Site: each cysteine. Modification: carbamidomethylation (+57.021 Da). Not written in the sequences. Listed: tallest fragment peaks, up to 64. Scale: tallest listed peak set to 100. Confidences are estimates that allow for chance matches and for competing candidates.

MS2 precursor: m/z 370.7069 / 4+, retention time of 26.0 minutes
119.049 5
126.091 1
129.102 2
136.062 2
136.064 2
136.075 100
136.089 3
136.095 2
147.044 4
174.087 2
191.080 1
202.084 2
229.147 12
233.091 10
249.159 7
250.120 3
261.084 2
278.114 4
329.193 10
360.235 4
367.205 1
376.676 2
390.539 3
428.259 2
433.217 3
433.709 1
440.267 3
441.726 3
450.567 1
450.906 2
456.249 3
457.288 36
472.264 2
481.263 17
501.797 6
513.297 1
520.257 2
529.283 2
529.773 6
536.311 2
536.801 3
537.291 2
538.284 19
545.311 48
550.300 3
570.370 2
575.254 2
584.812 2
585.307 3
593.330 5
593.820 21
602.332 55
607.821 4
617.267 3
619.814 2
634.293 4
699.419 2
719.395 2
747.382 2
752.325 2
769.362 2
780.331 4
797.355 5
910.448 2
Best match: IYNSFRELPGRK - confident, 99%
Mods: none
Formula: C67H106N20O18
Theoretical neutral mass: 1478.7994 Da
Precursor mass error: -0.6 ppm
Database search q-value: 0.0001
Source protein: NADH dehydrogenase [ubiquinone] 1 alpha subcomplex subunit 10, mitochondrial (Ndufa10, Q99LC3)
Residues: 327-338
Residues whose order the peaks leave open: G10-K12
Labelled peaks:
mz,ion
360.235,y3
457.288,y4
229.147,y4^2+
570.370,y5
699.419,y6
428.259,y7^2+
501.797,y8^2+
545.311,y9^2+
602.332,y10^2+
456.249,y11^3+
910.448,b7
129.102,y1-18
440.267,y4-17
536.311,y9-18^2+
536.801,y9-17^2+
593.330,y10-18^2+
593.820,y10-17^2+
249.159,a2
174.087,internal-NS-28
202.084,internal-NS
250.120,internal-YN-28
278.114,internal-YN
433.217,internal-FRE
136.075,Y immonium

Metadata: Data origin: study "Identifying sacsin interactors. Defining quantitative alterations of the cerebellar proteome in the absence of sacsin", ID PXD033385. Species in the dataset: Homo sapiens and Mus musculus. Recorded for this sample: strain: C57BL/6; material: cerebellum; genotype: wild type; extract: whole tissue lysate (8 M urea); method: Orbitrap Exploris 480. Peptides were generated by digestion with trypsin. Fragment ions were generated by HCD.